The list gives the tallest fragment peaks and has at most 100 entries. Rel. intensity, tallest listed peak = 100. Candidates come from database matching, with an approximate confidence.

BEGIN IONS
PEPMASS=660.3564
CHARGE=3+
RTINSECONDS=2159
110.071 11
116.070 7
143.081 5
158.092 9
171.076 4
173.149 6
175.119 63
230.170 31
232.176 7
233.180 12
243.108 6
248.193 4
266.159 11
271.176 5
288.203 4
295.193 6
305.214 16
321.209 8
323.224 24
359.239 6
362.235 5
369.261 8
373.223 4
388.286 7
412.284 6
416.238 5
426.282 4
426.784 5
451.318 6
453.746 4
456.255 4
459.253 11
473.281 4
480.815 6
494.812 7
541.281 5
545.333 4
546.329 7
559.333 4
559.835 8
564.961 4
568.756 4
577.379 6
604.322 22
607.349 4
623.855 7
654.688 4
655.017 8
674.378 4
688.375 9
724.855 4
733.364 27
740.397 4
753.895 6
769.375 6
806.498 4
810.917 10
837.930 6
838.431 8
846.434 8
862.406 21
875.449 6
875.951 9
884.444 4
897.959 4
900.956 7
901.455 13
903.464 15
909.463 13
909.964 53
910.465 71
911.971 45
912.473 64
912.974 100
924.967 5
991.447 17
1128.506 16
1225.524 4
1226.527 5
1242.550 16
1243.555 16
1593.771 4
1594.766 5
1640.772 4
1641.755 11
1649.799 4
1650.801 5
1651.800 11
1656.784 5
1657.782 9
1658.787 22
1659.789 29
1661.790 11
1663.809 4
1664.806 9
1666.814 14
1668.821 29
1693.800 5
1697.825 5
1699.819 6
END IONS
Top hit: [TMTpro]-K[TMTpro]NHEEEMNALR
Confidence: near certain, 99%
Modified residues: a TMTpro tag on the N-terminus and a TMTpro tag on K1 | Intensity explained: 28% | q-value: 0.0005 | Order not shown by the fragments: none
Fragment matches: 175.119 (y1), 288.203 (y2), 359.239 (y3), 473.281 (y4), 604.322 (y5), 733.364 (y6), 862.406 (y7), 991.447 (y8), 1128.506 (y9), 1242.550 (y10), 369.261 (b1²⁺), 426.282 (b2²⁺), 494.812 (b3²⁺), 559.333 (b4²⁺), 623.855 (b5²⁺), 688.375 (b6²⁺), 753.895 (b7²⁺), 810.917 (b8²⁺), 846.434 (b9²⁺), 158.092 (y1-NH3), 271.176 (y2-NH3), 456.255 (y4-NH3), 1225.524 (y10-NH3), 654.688 (parent-NH3³⁺), 110.071 (imm H), 305.214 (tag ion), 655.017 (parent-NH3³⁺ isotope), 1226.527 (y10-NH3 isotope), 1243.555 (y10 isotope)

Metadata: The biological material was derived from Homo sapiens. The proteins had been digested by trypsin. MS/MS on Orbitrap Exploris 480, fragmentation by HCD.